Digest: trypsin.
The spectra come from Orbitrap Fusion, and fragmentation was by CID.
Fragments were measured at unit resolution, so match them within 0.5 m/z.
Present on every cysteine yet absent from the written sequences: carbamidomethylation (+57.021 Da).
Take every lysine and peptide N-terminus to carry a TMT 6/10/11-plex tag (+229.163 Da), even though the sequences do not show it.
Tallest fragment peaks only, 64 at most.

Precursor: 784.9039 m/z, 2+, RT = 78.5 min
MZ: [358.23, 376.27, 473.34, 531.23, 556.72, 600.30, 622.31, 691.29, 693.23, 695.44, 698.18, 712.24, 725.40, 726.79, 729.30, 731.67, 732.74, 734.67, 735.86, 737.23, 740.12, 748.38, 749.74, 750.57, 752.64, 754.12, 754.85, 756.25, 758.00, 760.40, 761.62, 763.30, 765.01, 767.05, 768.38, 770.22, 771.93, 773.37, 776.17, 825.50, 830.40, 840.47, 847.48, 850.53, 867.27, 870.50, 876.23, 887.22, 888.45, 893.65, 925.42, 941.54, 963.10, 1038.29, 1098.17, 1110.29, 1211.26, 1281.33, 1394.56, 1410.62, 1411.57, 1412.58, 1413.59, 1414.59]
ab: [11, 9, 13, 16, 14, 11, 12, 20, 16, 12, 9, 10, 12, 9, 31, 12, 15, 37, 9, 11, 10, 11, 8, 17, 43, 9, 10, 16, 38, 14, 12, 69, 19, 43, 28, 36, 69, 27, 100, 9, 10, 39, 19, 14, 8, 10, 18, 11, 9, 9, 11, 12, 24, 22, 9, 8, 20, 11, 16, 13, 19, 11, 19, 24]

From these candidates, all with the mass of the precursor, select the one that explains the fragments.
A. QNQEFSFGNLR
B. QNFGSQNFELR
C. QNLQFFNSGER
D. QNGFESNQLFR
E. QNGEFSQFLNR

The answer is A. Counting the matched b and y ions gives 11 for A, 6 for B, 3 for C, 4 for D and 3 for E.

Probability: 99%
Matched peaks: 693.23 is y6, 840.47 is y7, 1211.26 is y10, 358.23 is b1, 600.30 is b3, 729.30 is b4, 876.23 is b5, 1110.29 is b7, 1281.33 is b9, 1394.56 is b10, 712.24 is b4-NH3, 776.17 is precursor-H2O 2+